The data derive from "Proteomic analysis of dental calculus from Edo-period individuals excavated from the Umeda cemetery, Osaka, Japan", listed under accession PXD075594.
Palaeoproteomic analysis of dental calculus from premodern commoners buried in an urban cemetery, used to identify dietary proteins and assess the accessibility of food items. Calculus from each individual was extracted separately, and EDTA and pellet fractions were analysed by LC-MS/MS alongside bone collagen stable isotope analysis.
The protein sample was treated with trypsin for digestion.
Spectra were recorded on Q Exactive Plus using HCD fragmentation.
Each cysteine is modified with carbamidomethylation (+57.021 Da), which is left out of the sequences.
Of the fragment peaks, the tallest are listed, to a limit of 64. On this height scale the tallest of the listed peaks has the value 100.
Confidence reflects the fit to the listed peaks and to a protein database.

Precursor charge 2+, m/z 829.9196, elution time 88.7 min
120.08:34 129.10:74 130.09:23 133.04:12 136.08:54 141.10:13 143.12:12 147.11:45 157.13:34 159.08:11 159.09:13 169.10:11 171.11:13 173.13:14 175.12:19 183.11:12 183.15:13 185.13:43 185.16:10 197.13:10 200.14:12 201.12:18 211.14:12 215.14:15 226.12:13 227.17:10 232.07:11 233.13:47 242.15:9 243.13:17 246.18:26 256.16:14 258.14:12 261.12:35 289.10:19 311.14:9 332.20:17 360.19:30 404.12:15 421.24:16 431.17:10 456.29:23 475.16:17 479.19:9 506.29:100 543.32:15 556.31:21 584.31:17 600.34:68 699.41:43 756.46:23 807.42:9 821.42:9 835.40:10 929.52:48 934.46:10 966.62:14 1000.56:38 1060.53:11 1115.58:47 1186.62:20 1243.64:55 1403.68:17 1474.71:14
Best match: AIACGADAVMVGSPLAR
Confidence: almost certain
Close rivals: none close
Modified residues: only the fixed ones
Elemental formula: C69H119N21O22S2
Bond coverage: 12 of 16
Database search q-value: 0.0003
Neutral mass: 1657.825 Da
Stretches of unproven order: A1-I2, V9-M10, P14-A16
Fragment annotation: y6 (600.34) | y13 (1243.64) | y9 (929.52) | y11 (1115.58) | y7 (699.41) | b2 (185.13) | y10 (1000.56) | a2 (157.13) | y4 (456.29) | y12 (1186.62) | y1 (175.12) | ACG internal (289.10) | y14 (1403.68) | CGAD internal (404.12) | y5 (543.32) | y15 (1474.71) | b3 (256.16) | imm. C(cam) (133.04)